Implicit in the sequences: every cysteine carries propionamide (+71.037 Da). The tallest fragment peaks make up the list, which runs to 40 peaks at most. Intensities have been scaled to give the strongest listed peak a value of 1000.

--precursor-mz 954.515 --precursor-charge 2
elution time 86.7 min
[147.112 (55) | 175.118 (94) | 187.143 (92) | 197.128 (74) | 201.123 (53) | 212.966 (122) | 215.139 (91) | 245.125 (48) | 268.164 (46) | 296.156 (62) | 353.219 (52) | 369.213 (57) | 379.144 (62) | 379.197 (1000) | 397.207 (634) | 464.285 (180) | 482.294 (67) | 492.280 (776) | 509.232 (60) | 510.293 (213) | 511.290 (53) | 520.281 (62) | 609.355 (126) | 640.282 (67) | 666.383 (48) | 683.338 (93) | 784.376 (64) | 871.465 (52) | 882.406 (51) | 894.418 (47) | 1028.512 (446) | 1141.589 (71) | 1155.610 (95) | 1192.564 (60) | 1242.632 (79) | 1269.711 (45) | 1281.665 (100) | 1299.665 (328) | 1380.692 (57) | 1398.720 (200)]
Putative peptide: [Gln->pyro-Glu]-QALTIVGTLPFTYMLEK
Confidence in the match: firm
Also possible: none close
Modifications: cyclisation to pyroglutamate on the N-terminus
Chemical formula: C90H142N18O25S
Theoretical neutral mass: 1907.0114 Da
Share of listed intensity explained: 82%
Bonds covered: 11 of 16
Source protein: Angiotensin-converting enzyme 2 (ACE2, Q58DD0)
Protein positions: 441-457
Measured neutral mass: 1907.015 Da
Stretches of unproven order: Q1-L3, P10-F11, M14-E16
Peak labels: {"y1": 147.112, "internal-LT-CO": 187.143, "internal-LT-H2O": 197.128, "internal-LT": 215.139, "internal-PF": 245.125, "a3": 268.164, "b3": 296.156, "a4": 369.213, "b4-H2O": 379.197, "b4": 397.207, "a5": 482.294, "b5-H2O": 492.280, "b5": 510.293, "y4": 520.281, "b6": 609.355, "internal-PFTYM": 640.282, "b7": 666.383, "y5": 683.338, "y6": 784.376, "y8": 1028.512, "y9": 1141.589, "y10": 1242.632, "y11-H2O": 1281.665, "y11": 1299.665, "y12": 1398.720}

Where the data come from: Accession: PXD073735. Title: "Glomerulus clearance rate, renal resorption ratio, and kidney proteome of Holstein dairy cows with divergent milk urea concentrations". Source species: Bos taurus. Recorded for this sample: strain: German Holstein; material: kidney cortex and medulla; medium: total mixed ration, 15% crude protein. Enzymatic digestion was performed using trypsin. MS instrument: Q Exactive HF.